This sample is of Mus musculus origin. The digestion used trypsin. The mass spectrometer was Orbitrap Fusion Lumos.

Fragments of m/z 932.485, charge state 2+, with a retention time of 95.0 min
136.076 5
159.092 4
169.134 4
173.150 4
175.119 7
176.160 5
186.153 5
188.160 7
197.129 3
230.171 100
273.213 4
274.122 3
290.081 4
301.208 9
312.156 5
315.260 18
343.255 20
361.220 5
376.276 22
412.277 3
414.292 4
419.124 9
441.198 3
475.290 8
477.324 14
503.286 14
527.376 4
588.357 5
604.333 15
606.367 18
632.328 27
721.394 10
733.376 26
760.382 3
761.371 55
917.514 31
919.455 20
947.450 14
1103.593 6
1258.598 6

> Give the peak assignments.
159.092 → Imm-W
169.134 → internal-PV-CO
197.129 → internal-PV
230.171 → tag ion
290.081 → internal-C(+57.02)E
312.156 → internal-PVD
315.260 → a1
343.255 → b1
376.276 → y1
419.124 → internal-C(+57.02)EE
441.198 → internal-PVDE
475.290 → a2
477.324 → y2
503.286 → b2
588.357 → y3-H2O
604.333 → a3
606.367 → y3
632.328 → b3
721.394 → y4
733.376 → a4
761.371 → b4
917.514 → y6
919.455 → a5
947.450 → b5
1103.593 → y7
1258.598 → b8

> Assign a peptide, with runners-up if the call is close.
(+229.16)-LC(+57.02)EEWPVDETK(+229.16) [very high]

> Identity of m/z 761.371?
m/z: 761.371 | Ion: b4 | Description: the first 4 residues (LCEE), charge 1+

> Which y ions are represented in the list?
y1, y2, y3, y4, y6 and y7.

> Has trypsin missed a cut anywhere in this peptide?
It has none.